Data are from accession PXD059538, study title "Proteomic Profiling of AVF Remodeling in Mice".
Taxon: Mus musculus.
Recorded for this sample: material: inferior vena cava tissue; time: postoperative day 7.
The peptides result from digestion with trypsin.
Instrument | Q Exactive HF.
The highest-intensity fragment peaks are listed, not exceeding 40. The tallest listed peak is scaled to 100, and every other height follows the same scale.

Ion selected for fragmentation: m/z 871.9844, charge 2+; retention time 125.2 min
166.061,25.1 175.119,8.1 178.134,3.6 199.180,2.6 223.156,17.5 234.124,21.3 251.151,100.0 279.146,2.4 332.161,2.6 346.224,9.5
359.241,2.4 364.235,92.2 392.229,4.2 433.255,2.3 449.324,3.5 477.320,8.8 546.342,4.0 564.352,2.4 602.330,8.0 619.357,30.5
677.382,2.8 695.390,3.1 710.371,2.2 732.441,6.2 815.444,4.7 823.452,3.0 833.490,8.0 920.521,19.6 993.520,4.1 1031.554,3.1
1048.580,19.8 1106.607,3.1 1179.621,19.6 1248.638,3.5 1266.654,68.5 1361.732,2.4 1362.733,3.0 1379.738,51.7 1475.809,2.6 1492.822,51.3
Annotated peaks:
175.119 y1
359.241 y3
619.357 y5
732.441 y6
833.490 y7
920.521 y8
1048.580 y9
1179.621 y10
1266.654 y11
1379.738 y12
1492.822 y13
815.444 y14²⁺
251.151 b2
364.235 b3
477.320 b4
564.352 b5
695.390 b6
823.452 b7
602.330 y5-NH3
1031.554 y9-NH3
1248.638 y11-H2O
1361.732 y12-H2O
346.224 b3-H2O
546.342 b5-H2O
677.382 b6-H2O
993.520 b9-H2O
1106.607 b10-H2O
223.156 a2
449.324 a4
332.161 ISM internal
1362.733 y12-H2O isotope
Suggested sequence: IHLISMQSTIPYALR, 99%
PTMs: none
Precursor error: -0.4 ppm
Explained intensity: 90%
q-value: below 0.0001
Protein match: Fibrinogen gamma chain (Fgg, Q8VCM7)
Protein positions: 258-272
Organism: Mus musculus
Measured neutral mass: 1741.954 Da